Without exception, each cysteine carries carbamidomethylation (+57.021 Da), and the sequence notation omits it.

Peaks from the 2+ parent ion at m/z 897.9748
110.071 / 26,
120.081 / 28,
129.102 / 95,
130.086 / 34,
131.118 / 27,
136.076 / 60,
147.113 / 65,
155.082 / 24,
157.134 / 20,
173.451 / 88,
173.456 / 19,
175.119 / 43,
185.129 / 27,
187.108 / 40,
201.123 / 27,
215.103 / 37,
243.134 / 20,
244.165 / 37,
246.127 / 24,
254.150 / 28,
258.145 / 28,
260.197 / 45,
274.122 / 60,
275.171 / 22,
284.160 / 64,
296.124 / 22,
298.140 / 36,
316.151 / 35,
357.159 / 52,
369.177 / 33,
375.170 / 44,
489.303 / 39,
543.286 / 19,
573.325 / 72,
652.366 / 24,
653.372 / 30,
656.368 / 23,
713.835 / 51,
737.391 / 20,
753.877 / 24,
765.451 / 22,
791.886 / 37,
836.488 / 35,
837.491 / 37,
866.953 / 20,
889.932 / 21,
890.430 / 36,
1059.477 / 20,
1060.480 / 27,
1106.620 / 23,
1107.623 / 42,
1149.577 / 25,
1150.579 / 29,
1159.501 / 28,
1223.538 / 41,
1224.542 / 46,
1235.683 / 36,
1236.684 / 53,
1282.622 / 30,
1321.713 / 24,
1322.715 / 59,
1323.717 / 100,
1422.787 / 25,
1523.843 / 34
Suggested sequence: ICTVSGAGNVALYTIQK
Assignment confidence: near certain, 99%
Lower-ranked matches: -
PTMs: only the fixed ones
Molecular formula: C78H131N21O25S
Matched intensity: 29%
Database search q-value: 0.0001
Protein match: Glutamate dehydrogenase (gdhA, A0AA86APJ3)
Order not shown by the fragments: I1-C2, S5-A7, G8-V10, T14-I15
Ion assignments: 129.102 [y1-H2O]; 130.086 [y1-NH3]; 136.076 [imm Y]; 147.113 [y1]; 246.127 [a2]; 258.145 [y2-NH3]; 274.122 [b2]; 275.171 [y2]; 357.159 [b3-H2O]; 375.170 [b3]; 489.303 [y4]; 652.366 [y5]; 765.451 [y6]; 836.488 [y7]; 837.491 [y7 M+1]; 1106.620 [y10]; 1321.713 [y13]

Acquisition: Organisms in this study: Sulfurospirillum multivorans and Sulfurospirillum cavolei NBRC 109482. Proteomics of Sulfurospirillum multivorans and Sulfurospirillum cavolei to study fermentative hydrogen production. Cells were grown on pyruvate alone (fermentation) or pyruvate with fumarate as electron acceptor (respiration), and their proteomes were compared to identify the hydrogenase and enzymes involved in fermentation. Recorded for this sample: material: cells; extract: crude extract, short SDS gel cleanup. Cleaved with trypsin. Mass spectrometer Orbitrap Fusion, fragmentation HCD.